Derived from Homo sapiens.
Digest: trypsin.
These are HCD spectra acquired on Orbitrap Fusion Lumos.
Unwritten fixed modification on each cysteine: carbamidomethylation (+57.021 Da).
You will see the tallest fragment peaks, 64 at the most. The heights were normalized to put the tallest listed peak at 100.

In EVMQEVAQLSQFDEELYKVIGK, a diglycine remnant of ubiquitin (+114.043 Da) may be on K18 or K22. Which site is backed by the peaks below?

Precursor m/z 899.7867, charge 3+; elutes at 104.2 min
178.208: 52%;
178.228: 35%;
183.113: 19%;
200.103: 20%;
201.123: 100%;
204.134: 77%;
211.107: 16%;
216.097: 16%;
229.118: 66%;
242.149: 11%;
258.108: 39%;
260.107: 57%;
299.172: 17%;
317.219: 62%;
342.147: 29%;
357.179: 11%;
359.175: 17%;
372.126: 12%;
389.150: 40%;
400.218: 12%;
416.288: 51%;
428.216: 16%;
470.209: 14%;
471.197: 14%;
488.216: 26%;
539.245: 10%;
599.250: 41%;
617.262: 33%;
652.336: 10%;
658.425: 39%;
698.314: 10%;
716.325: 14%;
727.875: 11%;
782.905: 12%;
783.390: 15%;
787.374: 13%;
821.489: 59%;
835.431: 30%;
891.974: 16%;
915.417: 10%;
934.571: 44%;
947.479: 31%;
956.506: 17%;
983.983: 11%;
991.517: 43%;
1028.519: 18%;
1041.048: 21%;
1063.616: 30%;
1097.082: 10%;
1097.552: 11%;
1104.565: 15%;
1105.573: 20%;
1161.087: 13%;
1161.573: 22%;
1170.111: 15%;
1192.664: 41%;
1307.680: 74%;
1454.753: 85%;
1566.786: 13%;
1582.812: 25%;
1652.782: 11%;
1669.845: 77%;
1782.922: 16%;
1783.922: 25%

The signal assigned to y2 at 204.134, y3 at 317.219 and y4 at 416.288 is compatible with K18 and not with K22. Answer: K18 (EVMQEVAQLSQFDEELYK(+114.04)VIGK).

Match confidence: secure
Assignments: y2 204.134, y3 317.219, y4 416.288, y5 658.425, y6 821.489, y7 934.571, y8 1063.616, y9 1192.664, y10 1307.680, y11 1454.753, y11^2 727.875, y12 1582.812, y13 1669.845, y13^2 835.431, y14 1782.922, y14^2 891.974, y16^2 991.517, y17^2 1041.048, y18^2 1105.573, b2 229.118, b4 488.216, b5 617.262, b6 716.325, b7 787.374, b8 915.417, b9 1028.519, y12-18^2 782.905, y12-17^2 783.390, y15-17^2 947.479, y19-17^2 1161.087, b2-18 211.107, b3-18 342.147, b4-18 470.209, b4-17 471.197, b5-18 599.250, b6-18 698.314, a2 201.123, int. AQ 200.103, int. SQ 216.097, int. QL 242.149, int. QE 258.108, int. MQ 260.107, int. VAQ 299.172, int. QEV 357.179, int. VMQ 359.175, int. MQE 389.150, int. AQLS 400.218, int. QEVA 428.216, y14 iso1 1783.922